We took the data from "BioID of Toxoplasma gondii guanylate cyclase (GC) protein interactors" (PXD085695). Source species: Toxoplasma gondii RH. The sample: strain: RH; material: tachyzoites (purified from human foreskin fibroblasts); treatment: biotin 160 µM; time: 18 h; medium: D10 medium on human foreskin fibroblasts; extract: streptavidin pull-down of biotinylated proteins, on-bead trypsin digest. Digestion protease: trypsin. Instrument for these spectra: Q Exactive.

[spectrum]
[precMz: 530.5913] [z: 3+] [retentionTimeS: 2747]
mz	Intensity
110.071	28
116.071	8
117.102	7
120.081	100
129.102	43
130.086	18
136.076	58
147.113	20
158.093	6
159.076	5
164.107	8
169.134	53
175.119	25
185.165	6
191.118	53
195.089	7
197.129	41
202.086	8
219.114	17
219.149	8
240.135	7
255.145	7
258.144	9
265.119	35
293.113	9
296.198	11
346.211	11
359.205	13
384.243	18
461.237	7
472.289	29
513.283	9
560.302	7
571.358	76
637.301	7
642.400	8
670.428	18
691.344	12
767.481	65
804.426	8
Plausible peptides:
* AFVC[Carbamidomethyl]NGHIMVDAQK [0.99]
PTMs: carbamidomethylation on C4; Chemical formula: C68H108N20O20S2; Precursor mass error: +1.9 ppm; Cleavages seen: 7 of 13; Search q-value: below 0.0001; Observed mass: 1588.752 Da
Peak labels:
mz,ion
110.07,imm H
120.08,imm F
129.10,y1-H2O
130.09,y1-NH3
147.11,y1
191.12,a2
219.11,b2
258.14,y2-NH3
346.21,y3
461.24,y4
560.30,y5
691.34,y6
804.43,y7